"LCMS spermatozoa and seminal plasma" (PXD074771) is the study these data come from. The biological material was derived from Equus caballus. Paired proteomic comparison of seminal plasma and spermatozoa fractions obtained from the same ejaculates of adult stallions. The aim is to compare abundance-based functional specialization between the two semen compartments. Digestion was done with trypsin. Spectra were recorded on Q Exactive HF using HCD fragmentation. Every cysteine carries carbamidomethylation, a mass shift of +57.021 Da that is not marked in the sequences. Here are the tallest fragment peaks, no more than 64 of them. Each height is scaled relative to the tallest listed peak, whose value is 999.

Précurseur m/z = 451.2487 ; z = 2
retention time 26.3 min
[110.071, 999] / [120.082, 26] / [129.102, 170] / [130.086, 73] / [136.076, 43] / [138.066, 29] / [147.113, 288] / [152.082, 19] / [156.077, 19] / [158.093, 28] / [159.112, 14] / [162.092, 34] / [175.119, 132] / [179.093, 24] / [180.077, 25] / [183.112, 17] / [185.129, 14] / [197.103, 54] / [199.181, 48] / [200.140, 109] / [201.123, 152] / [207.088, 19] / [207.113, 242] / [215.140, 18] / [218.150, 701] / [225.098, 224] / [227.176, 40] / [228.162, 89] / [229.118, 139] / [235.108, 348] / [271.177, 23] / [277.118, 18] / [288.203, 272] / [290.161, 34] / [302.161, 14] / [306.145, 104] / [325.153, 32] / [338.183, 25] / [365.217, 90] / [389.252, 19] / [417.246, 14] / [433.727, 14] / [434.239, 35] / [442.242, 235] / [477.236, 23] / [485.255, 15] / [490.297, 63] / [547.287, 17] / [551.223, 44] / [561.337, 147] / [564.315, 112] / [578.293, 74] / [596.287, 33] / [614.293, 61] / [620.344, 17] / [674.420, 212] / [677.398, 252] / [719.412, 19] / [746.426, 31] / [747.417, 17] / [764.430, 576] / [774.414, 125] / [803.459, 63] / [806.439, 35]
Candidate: HSLFEIR - 0.99
Modifications: none
Chemical formula: C41H64N12O11
Calculated monoisotopic mass: 900.4818 Da
Precursor error: +1.2 ppm
Backbone bonds with an ion: 6 of 6
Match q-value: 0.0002
Annotation: 110.071 = H immonium, 764.430 = y(6)+, 288.203 = y(2)+, 677.398 = y(5)+, 442.242 = precursor-H2O++, 225.098 = b(2)+, 201.123 = internal SL, 175.119 = y(1)+, 564.315 = y(4)+, 614.293 = b(5)+, 197.103 = a(2)+, 596.287 = b(5)-H2O+, 746.426 = y(6)-H2O+, 158.093 = y(1)-NH3+, 120.082 = F immonium, 338.183 = b(3)+, 271.177 = y(2)-NH3+, 477.236 = internal SLFE, 207.088 = b(2)-H2O+, 277.118 = internal FE, 547.287 = y(4)-NH3+, 183.112 = internal SL-H2O, 485.255 = b(4)+, 417.246 = y(3)+